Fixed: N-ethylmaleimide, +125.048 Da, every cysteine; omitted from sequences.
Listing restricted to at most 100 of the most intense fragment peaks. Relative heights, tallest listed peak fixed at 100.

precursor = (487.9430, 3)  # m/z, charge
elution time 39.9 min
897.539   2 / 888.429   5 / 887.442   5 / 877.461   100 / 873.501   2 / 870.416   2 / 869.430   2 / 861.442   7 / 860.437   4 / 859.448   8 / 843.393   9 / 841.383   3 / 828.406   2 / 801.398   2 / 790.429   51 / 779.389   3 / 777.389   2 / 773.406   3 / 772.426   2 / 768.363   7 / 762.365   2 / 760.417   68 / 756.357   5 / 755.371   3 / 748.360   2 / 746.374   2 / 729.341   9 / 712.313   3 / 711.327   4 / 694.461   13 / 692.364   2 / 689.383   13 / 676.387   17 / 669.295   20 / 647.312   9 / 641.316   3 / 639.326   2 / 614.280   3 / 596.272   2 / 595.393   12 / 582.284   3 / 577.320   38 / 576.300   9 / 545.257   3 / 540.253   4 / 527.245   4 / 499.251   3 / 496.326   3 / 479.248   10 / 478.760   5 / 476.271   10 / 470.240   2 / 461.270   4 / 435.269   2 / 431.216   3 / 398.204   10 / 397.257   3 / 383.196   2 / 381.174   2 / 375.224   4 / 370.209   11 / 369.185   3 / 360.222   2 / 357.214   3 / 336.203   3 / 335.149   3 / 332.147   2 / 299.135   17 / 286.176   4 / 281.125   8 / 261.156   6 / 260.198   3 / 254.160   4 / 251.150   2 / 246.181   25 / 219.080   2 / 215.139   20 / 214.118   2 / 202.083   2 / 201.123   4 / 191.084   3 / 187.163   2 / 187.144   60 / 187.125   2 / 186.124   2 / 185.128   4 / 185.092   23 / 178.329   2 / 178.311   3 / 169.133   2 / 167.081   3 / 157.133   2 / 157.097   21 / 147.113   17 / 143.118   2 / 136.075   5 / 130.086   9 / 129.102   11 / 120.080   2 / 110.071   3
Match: RPDGNEVVVVHLK
Match probability: 90%
Modifications: none; Formula: C64H108N20O19; Bonds covered: 10 of 12; From protein: Vacuolar sorting protein Vps3844 C-terminal domain-containing protein (FGENESH: predicted gene_2.9, A0A0K3C5L4); Neutral mass: 1460.807 Da; Residues whose order the peaks leave open: R1-P2, G4-N5
Fragment assignments: 110.071 imm. H, 129.102 y1-18, 130.086 y1-17, 147.113 y1, 254.160 b2, 260.198 y2, 335.149 b6^2, 369.185 b3, 397.257 y3, 496.326 y4, 540.253 b5, 595.393 y5, 669.295 b6, 694.461 y6, 768.363 b7

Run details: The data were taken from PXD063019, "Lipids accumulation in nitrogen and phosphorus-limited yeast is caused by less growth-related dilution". Species in the dataset: Yarrowia lipolytica and Rhodotorula toruloides. Experimental condition: strain: IFO0880; material: cells; method: label-free data-dependent acquisition, Orbitrap Fusion Lumos. Protease: trypsin. Fragmentation = HCD.